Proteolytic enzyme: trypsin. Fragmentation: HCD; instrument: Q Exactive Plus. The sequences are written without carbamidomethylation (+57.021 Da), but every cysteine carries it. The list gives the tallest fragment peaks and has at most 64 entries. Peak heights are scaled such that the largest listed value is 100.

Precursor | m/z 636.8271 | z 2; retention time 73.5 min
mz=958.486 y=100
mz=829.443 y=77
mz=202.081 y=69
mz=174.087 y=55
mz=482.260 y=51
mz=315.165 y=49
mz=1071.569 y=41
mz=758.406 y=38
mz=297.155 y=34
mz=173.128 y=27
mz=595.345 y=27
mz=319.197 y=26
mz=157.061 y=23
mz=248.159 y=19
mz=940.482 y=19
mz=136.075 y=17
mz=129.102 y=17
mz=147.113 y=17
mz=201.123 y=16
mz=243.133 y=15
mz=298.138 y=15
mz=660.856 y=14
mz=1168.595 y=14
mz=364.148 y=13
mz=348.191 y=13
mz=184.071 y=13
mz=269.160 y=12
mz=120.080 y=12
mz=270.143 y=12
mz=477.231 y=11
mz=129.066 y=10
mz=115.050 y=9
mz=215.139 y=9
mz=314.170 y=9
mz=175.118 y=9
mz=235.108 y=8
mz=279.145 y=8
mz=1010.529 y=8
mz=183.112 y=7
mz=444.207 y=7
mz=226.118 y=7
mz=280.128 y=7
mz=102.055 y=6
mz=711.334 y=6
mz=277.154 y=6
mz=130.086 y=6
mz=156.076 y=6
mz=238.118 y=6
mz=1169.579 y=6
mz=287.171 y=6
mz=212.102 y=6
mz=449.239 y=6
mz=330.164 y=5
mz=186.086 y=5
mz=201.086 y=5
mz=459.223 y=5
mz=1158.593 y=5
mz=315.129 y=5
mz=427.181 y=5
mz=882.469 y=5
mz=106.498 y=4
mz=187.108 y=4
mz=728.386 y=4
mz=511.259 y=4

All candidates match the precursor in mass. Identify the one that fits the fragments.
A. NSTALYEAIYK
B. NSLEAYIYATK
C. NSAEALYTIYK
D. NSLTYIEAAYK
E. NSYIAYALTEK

The peptide is NSLEAYIYATK (B). b and y ions matched in the spectrum: 4 for A, 13 for B, 4 for C, 6 for D and 4 for E.

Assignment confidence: very strong
Identified fragments: 102.06: immonium E, 129.10: y1-H2O, 130.09: y1-NH3, 136.08: immonium Y, 147.11: y1, 173.13: internal SL-CO, 174.09: a2, 183.11: internal SL-H2O, 184.07: b2-H2O, 201.09: internal EA, 201.12: internal SL, 202.08: b2, 215.14: internal LE-CO, 235.11: internal AY, 243.13: internal LE, 248.16: y2, 277.15: internal YI, 287.17: a3, 297.16: b3-H2O, 298.14: b3-NH3, 314.17: internal LEA, 315.17: b3, 319.20: y3, 330.16: internal SLE, 348.19: internal AYI, 364.15: internal EAY, 427.18: b4-NH3, 444.21: b4, 449.24: internal IYAT, 477.23: internal LEAY, 482.26: y4, 595.35: y5, 758.41: y6, 829.44: y7, 940.48: y8-H2O, 958.49: y8, 1071.57: y9, 1158.59: y10